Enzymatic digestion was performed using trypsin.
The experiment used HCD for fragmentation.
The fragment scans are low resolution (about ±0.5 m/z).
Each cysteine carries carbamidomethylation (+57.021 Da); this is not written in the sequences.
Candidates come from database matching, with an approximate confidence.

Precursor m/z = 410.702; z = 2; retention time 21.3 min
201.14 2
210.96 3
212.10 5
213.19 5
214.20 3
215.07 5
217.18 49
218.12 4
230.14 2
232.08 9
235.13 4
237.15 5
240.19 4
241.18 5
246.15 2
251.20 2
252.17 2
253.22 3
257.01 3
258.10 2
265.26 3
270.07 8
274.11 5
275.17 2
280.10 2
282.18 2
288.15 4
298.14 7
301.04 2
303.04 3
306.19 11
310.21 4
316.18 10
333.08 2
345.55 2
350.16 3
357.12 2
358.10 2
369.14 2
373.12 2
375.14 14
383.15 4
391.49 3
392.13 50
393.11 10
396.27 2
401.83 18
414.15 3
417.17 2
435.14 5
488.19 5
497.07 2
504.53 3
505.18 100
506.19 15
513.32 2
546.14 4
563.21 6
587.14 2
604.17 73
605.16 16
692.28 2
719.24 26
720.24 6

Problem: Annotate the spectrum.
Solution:
232.08  y2
392.13  y3
505.18  y4
604.17  y5
719.24  y6
217.18  b2
316.18  b3
375.14  y3-NH3
488.19  y4-NH3
298.14  b3-H2O
288.15  a3
401.83  precursor-H2O++
393.11  y3 M+1
506.19  y4 M+1
605.16  y5 M+1
720.24  y6 M+1

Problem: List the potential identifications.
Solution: TDVLCGR (prob. 99%)

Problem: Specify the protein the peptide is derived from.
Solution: Pantothenate synthetase (panC, P52998), residues 113 to 119.

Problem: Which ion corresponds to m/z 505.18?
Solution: m/z 505.18: y4, the last 4 residues (LCGR), charge 1+.

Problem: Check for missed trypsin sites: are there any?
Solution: Missed cleavages: none.